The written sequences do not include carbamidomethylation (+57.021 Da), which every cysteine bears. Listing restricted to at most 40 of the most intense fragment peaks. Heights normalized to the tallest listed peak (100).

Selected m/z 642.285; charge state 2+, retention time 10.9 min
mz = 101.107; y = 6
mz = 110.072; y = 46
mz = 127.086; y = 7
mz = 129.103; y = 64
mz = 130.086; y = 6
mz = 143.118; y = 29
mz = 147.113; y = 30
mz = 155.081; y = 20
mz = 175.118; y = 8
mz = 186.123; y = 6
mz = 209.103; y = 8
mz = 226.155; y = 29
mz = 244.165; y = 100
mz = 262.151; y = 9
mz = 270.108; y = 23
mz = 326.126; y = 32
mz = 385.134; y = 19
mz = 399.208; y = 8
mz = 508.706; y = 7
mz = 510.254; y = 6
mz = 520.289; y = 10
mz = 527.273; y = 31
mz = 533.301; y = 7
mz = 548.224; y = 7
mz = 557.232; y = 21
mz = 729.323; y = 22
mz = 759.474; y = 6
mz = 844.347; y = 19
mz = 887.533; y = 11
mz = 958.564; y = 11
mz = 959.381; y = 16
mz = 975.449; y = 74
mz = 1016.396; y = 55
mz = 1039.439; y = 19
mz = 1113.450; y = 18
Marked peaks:
y(1)+ +R 175.118
y(3)+ +H(+15.99)A 399.208
y(4)+ +Q 527.273
y(6)+ +SD 729.323
y(7)+ +D 844.347
y(8)+ +D 959.381
y(9)+ +G 1016.396
y(9)++ 508.706
y(10)+ +P 1113.450
y(10)++ 557.232
y(10)-H2O++ 548.224
a(2)+ 143.118
internal-PGD 270.108
internal-PGDD 385.134
imm H 110.072
Putative IDs: {"GLPGDDSDQH(+15.99)AR": 0.65}
Neutral mass: 1282.555 Da

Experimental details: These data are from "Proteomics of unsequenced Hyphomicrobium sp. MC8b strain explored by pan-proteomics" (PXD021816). The sample derives from Hyphomicrobium sp. MC8b. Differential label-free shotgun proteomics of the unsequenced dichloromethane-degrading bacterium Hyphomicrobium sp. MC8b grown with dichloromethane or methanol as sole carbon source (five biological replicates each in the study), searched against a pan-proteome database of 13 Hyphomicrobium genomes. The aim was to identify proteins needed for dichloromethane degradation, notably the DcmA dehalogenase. The sample: strain: MC8b; material: cells; medium: mineral minimal medium; time: exponential phase; genome: PRJEB40967. Proteins were proteolysed with trypsin. The peptides were measured on Q Exactive HF.